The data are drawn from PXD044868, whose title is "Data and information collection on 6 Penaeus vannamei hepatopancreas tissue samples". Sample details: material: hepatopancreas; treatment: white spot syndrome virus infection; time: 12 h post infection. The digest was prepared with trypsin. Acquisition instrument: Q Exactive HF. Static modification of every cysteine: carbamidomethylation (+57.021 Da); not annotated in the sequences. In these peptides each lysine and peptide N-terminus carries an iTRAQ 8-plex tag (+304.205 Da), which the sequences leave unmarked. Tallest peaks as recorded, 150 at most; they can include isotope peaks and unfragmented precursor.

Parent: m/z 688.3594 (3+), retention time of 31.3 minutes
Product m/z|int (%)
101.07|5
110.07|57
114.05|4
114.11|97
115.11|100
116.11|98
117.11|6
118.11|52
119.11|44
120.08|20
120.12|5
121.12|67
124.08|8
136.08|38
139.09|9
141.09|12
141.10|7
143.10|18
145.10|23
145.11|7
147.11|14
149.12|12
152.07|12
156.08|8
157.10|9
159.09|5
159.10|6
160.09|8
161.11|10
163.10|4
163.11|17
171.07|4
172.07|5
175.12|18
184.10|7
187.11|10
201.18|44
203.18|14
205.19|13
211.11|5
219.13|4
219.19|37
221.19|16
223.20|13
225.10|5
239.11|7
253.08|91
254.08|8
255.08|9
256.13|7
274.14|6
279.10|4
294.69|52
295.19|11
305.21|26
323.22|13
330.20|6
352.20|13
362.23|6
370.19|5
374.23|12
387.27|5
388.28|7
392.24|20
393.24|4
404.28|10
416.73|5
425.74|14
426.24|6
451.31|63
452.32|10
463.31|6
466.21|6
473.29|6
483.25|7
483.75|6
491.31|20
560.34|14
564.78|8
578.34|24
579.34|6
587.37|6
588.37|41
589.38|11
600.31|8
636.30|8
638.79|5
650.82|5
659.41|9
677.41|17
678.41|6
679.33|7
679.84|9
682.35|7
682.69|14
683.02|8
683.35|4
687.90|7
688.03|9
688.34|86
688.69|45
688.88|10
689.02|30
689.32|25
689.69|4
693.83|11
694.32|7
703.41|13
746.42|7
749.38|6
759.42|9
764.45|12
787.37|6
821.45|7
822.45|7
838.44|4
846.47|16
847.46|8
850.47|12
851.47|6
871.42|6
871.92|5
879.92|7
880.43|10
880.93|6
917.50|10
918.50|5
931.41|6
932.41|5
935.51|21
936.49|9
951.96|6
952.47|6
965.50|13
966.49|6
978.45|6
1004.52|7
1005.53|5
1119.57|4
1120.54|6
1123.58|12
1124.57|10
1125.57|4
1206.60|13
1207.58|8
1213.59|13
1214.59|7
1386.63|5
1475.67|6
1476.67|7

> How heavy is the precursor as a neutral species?
2062.056 Da. Working: subtract the proton mass 1.00728 from the m/z, then multiply by 3.

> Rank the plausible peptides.
#1 SVSVSGNYDFDHK: firm, 99%

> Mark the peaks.
451.31: y1; 588.37: y2; 294.69: y2^2; 703.41: y3; 352.20: y3^2; 850.47: y4; 425.74: y4^2; 965.50: y5; 483.25: y5^2; 564.78: y6^2; 1386.63: y9; 693.83: y9^2; 392.24: b1; 491.31: b2; 578.34: b3; 677.41: b4; 764.45: b5; 821.45: b6; 935.51: b7; 1213.59: b9; 1475.67: b11; 416.73: y4-H2O^2; 473.29: b2-H2O; 560.34: b3-H2O; 659.41: b4-H2O; 746.42: b5-H2O; 917.50: b7-H2O; 463.31: a2; 682.35: precursor-H2O^3; 682.69: precursor-NH3^3; 172.07: internal GN; 187.11: internal VS; 256.13: internal SVS-H2O; 274.14: internal SVS; 279.10: internal YD; 110.07: Imm-H; 136.08: Imm-Y; 305.21: cleaved tag; 114.11: reporter ion; 115.11: reporter ion; 116.11: reporter ion; 117.11: reporter ion; 118.11: reporter ion; 119.11: reporter ion; 120.12: reporter ion; 121.12: reporter ion; 295.19: y2^2+i; 426.24: y4^2+i; 452.32: y1+i; 483.75: y5^2+i; 579.34: b3+i; 589.38: y2+i; 822.45: b6+i; 851.47: y4+i; 918.50: b7-H2O+i; 1214.59: b9+i; 1476.67: b11+i

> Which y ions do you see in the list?
y1, y2, y3, y4, y5, y6 and y9.